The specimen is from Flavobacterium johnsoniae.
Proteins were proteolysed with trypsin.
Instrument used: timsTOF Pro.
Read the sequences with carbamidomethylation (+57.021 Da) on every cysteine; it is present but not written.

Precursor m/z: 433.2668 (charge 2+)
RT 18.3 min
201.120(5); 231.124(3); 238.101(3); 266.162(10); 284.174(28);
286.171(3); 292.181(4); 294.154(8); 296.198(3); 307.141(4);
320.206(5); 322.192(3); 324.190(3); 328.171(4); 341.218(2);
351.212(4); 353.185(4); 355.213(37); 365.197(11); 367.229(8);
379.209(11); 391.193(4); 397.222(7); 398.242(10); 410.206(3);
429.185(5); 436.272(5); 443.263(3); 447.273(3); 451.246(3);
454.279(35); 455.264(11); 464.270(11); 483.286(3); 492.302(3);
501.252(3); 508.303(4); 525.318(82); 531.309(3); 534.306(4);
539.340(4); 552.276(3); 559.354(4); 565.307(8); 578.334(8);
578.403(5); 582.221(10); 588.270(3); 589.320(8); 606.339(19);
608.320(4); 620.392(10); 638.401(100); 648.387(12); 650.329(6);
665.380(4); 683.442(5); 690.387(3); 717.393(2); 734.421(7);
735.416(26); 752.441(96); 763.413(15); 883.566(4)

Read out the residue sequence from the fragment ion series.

The precursor appears at m/z 433.2668 with charge 2+; its neutral mass is 864.519 Da.

y-ion ladder, read starting at the C-terminus, from H2O plus a proton (19.018):
y2 284.174: +265.156 = possibly H + K
y3 355.213: +71.039 = A
y4 454.279: +99.066 = V
y5 525.318: +71.039 = A
y6 638.401: +113.083 = L/I
y7 752.441: +114.040 = N
Taking the last y ion from MH+ leaves 113.09 = L/I

Sequence with mass gaps: LNLAVA[gap 265.156]. Any L could be I.

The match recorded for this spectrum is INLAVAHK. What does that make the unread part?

265.156: HK, 265.154 by calculation
The peptide's calculated mass is 864.518 Da.

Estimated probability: 0.99
Interpreted peaks:
- 284.174: y2
- 355.213: y3
- 454.279: y4
- 525.318: y5
- 638.401: y6
- 752.441: y7
- 341.218: b3
- 266.162: y2-18
- 436.272: y4-18
- 735.416: y7-17
- 324.190: b3-17
- 351.212: b7-18(2+)
- 379.209: internal-AVAH
- 398.242: internal-NLAV